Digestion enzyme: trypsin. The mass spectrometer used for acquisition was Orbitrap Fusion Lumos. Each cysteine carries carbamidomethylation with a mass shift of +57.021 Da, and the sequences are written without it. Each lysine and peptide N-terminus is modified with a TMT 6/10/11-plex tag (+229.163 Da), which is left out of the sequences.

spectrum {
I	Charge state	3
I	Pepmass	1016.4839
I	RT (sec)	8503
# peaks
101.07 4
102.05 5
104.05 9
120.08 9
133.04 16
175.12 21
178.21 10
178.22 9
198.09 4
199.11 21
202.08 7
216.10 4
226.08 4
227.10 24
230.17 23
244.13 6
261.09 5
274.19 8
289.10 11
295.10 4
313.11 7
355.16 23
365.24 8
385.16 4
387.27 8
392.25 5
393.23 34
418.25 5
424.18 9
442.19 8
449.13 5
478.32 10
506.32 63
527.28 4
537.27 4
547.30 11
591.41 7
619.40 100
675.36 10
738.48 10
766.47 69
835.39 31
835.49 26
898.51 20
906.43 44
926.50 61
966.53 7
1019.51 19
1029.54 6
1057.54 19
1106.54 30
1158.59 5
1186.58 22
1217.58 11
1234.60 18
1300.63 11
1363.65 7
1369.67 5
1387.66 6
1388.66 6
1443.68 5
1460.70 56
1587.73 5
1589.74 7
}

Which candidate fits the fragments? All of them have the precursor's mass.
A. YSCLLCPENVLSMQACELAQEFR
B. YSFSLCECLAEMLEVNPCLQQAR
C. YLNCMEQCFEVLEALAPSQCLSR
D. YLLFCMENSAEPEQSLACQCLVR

D, i.e. YLLFCMENSAEPEQSLACQCLVR. b and y ions matched in the spectrum: 2 for A, 5 for B, 3 for C and 23 for D.

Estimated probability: 0.99
Identified fragments: {"immonium Q": 101.07, "immonium E": 102.05, "immonium M": 104.05, "immonium F": 120.08, "immonium C(cam)": 133.04, "y1": 175.12, "int(QS-18)": 198.09, "int(EP-28)": 199.11, "int(NS)": 202.08, "int(QS)": 216.10, "int(EP)": 227.10, "tag ion": 230.17, "int(ME)": 261.09, "y2": 274.19, "int(CQ)": 289.10, "int(PEQ)": 355.16, "a1": 365.24, "y3": 387.27, "b1": 393.23, "int(PEQS)": 442.19, "int(CQC)": 449.13, "a2": 478.32, "b2": 506.32, "y4": 547.30, "a3": 591.41, "b3": 619.40, "y5": 675.36, "a4": 738.48, "b4": 766.47, "y6": 835.39, "a5": 898.51, "y7": 906.43, "b5": 926.50, "y8": 1019.51, "a6": 1029.54, "b6": 1057.54, "y9": 1106.54, "a7": 1158.59, "b7": 1186.58, "y10-17": 1217.58, "y10": 1234.60, "b8": 1300.63, "y11": 1363.65, "b9": 1387.66, "b9 isotope": 1388.66, "y12-17": 1443.68, "y12": 1460.70, "b11": 1587.73, "y13": 1589.74}